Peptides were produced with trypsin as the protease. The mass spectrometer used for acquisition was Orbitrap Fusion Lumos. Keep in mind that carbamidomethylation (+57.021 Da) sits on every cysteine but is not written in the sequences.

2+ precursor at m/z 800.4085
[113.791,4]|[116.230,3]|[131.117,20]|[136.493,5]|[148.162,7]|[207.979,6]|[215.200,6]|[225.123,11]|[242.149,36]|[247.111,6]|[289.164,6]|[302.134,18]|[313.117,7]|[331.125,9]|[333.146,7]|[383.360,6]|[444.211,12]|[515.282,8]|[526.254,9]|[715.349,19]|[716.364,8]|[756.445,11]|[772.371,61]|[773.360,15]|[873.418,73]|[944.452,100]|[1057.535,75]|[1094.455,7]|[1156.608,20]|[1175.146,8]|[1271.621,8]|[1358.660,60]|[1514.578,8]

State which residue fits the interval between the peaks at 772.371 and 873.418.
Observed difference: 101.047. Matching residue: threonine (T). Residue mass: 101.048.

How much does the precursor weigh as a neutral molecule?
1598.802 Da, which is the difference m/z − 1.00728 multiplied by 2.

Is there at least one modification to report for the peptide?
No, nothing to report.

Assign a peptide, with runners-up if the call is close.
LQSDVLATGPTNNNR, firm, 99%

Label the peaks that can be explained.
225.12 (b2-NH3) | 242.15 (b2) | 289.16 (y2) | 302.13 (int. SDV) | 331.13 (int. QSD) | 444.21 (b4) | 526.25 (b5-NH3) | 715.35 (y6) | 772.37 (y7) | 873.42 (y8) | 944.45 (y9) | 1057.54 (y10) | 1156.61 (y11) | 1271.62 (y12) | 1358.66 (y13)

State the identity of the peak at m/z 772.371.
The ion y7 accounts for m/z 772.371: the last 7 residues (GPTNNNR), charge 1+.

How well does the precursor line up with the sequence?
Expected m/z 800.4079; deviation +0.7 ppm.